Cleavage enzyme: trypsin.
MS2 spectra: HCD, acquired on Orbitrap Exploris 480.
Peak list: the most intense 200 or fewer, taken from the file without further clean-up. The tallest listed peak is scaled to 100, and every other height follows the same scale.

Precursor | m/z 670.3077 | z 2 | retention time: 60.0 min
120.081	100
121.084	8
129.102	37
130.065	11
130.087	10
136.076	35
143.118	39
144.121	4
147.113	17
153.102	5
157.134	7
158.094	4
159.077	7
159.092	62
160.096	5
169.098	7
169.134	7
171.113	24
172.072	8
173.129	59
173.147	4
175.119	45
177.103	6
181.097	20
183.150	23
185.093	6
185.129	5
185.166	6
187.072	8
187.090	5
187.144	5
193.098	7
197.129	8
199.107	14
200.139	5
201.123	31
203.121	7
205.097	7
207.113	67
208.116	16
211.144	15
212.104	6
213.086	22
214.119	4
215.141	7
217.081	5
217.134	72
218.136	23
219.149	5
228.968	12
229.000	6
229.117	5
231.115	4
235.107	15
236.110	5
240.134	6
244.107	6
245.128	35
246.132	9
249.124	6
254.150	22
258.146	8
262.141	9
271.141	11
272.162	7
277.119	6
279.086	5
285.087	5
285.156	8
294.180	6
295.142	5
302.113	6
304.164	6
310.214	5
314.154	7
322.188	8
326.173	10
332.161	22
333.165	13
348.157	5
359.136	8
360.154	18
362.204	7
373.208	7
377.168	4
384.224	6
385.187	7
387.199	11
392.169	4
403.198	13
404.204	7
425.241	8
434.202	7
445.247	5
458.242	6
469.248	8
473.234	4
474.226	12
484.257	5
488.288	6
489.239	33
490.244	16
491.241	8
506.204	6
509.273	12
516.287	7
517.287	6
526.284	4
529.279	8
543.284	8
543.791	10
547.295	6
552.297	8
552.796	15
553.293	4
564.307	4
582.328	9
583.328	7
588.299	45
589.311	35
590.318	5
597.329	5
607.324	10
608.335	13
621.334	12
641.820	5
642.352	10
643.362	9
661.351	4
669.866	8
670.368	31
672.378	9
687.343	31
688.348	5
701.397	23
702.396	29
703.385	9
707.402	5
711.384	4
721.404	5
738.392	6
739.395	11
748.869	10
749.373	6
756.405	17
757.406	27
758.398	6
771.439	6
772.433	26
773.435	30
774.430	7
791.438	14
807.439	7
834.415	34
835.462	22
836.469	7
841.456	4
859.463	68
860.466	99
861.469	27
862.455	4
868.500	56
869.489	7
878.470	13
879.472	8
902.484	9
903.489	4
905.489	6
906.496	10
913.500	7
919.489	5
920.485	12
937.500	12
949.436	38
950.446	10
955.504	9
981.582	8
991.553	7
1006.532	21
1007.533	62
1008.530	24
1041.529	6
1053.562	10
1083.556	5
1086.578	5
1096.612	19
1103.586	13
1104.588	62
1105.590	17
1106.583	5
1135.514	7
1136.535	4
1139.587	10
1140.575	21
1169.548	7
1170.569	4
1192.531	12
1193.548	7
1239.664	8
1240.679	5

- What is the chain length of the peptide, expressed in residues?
  The peptide is 11 residues long.

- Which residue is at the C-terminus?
  Residue: arginine (R).

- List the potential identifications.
  FGWDFVNSPDR
Match probability: 99%

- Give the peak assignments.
  120.081  F immonium
159.092  W immonium
175.119  y1
949.436  y8
834.415  y7
687.343  y6
1192.531  y10
474.226  y4
387.199  y3
950.446  y8 M+1
121.084  F immonium M+1
205.097  b2
1135.514  y9
506.204  b4
177.103  a2
160.096  W immonium M+1
688.348  y6 M+1
187.090  b2-H2O
158.094  y1-NH3
Further peaks fit a co-eluting peptide: FPDLPVNALAQR, 2+, precursor 670.87. Ions: b2 245.128, b3 360.154, y6 672.378, y8 868.500, y9 981.582, y10 1096.612